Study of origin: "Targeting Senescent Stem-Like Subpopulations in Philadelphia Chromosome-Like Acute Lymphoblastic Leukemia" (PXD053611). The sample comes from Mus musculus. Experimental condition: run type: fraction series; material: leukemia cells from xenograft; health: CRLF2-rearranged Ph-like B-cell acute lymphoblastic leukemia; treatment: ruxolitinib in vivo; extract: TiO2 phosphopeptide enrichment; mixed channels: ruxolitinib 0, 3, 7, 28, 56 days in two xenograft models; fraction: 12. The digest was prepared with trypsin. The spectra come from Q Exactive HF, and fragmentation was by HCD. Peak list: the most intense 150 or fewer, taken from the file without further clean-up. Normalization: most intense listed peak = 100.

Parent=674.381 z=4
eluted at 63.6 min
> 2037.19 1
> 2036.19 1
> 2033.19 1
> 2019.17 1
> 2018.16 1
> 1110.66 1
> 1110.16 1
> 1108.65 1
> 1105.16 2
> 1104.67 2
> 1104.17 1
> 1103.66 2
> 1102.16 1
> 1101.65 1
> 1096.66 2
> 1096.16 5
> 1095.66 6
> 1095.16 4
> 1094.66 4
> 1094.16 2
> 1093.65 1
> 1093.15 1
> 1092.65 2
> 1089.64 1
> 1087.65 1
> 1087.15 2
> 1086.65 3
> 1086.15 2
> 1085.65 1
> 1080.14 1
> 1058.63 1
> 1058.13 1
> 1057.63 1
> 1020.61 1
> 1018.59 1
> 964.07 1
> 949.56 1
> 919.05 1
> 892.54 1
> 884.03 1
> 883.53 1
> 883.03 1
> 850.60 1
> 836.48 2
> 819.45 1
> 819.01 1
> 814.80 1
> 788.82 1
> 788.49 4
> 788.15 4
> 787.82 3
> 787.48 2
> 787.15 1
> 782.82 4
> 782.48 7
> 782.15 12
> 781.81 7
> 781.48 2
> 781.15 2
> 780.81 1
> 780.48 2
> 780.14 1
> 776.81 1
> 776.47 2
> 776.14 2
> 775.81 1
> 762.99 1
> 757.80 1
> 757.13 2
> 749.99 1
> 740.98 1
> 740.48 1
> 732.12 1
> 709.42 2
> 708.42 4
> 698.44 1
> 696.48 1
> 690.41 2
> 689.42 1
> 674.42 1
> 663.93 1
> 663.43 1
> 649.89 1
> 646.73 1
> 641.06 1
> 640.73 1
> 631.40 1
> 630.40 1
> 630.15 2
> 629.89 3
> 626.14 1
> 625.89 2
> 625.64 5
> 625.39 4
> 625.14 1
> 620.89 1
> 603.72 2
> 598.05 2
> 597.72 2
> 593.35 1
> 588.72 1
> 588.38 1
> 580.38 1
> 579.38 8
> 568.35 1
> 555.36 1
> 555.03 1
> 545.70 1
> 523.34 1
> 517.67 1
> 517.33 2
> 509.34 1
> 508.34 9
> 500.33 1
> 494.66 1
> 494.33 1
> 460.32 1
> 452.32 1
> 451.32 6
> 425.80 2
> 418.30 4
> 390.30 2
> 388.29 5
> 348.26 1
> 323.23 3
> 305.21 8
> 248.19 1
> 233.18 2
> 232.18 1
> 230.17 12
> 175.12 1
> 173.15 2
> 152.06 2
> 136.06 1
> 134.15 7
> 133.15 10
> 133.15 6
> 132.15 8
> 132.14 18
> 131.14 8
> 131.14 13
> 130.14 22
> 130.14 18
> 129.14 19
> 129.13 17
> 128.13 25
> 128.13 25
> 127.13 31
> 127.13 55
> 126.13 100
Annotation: 126.13 tag reporter, 127.13 tag reporter, 127.13 tag reporter, 128.13 tag reporter, 128.13 tag reporter, 130.14 tag reporter, 129.14 tag reporter, 130.14 tag reporter, 132.14 tag reporter, 129.13 tag reporter, 131.14 tag reporter, 133.15 tag reporter, 508.34 y2, 132.15 tag reporter, 579.38 y3, 131.14 tag reporter, 305.21 whole tag, 134.15 tag reporter, 133.15 tag reporter, 451.32 y1, 708.42 y4, 418.30 b1, 390.30 a1, 425.80 b2++, 836.48 y5, 690.41 y4-H2O, 709.42 y4 iso1, 949.56 y6, 460.32 b3-H3PO4++, 1018.59 y7-H3PO4, 580.38 y3 iso1, 819.45 y5-NH3, 452.32 y1 iso1, 740.98 b5-H3PO4++, 509.34 y2 iso1, 649.89 parent-H3PO4++++, 2018.16 b9-H3PO4, 850.60 b2, 2019.17 b9-H3PO4 iso1
Peptide call: (+304.21)-LK(+304.21)S(+79.97)K(+304.21)ES(+79.97)LQEAGK(+304.21), 0.99
Mods: a TMTpro tag on the N-terminus, a TMTpro tag on K2, phosphorylation on S3, a TMTpro tag on K4, phosphorylation on S6 and a TMTpro tag on K12 | Chemical formula: C88[13C]28H202N20[15N]8O38P2 | Calculated mass: 2693.4912 Da | Explained intensity: 68% | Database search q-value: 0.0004 | From protein: Monocarboxylate transporter 1 (Slc16a1, P53986) | Measured neutral mass: 2693.495 Da